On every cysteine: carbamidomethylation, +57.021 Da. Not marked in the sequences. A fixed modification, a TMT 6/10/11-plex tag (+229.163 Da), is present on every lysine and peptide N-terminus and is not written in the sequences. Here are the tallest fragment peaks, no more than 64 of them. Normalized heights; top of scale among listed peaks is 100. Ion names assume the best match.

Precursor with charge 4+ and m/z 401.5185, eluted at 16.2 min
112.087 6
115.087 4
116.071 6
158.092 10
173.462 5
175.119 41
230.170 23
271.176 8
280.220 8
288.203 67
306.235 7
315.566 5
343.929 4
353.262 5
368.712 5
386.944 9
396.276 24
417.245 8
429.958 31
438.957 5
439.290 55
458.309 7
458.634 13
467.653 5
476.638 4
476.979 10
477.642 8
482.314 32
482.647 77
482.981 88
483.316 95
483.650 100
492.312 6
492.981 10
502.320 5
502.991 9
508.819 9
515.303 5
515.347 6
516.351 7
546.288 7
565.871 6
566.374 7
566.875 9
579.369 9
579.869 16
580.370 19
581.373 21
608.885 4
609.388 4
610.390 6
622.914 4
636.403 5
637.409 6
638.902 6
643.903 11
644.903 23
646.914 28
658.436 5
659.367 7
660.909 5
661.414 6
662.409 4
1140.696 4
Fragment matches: y1 175.119 | y2 288.203 | y3 417.245 | y4 546.288 | y5 659.367 | y6²⁺ 508.819 | b2³⁺ 315.566 | b3³⁺ 353.262 | b4³⁺ 396.276 | b5²⁺ 658.436 | b5³⁺ 439.290 | y1-NH3 158.092 | y2-NH3 271.176 | imm R-NH3 112.087 | intact tag 230.170
Suggested sequence: KKLEELR 0.98
Modified residues: only the fixed ones; Chemical formula: C64[13C]12H134N15[15N]3O18; Theoretical neutral mass: 1602.0437 Da; Mass error: +0.7 ppm; Intensity explained: 26%; Backbone bonds with an ion: 6 of 6; Precursor neutral mass: 1602.045 Da; Stretches of unproven order: none

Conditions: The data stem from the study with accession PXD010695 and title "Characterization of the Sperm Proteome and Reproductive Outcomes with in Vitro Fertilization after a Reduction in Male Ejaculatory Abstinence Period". Taxonomy: Homo sapiens. Sample conditions: material: sperm from semen; clinical group: normal. Digestion of the proteins employed trypsin. Which instrument and fragmentation? Orbitrap Fusion and HCD.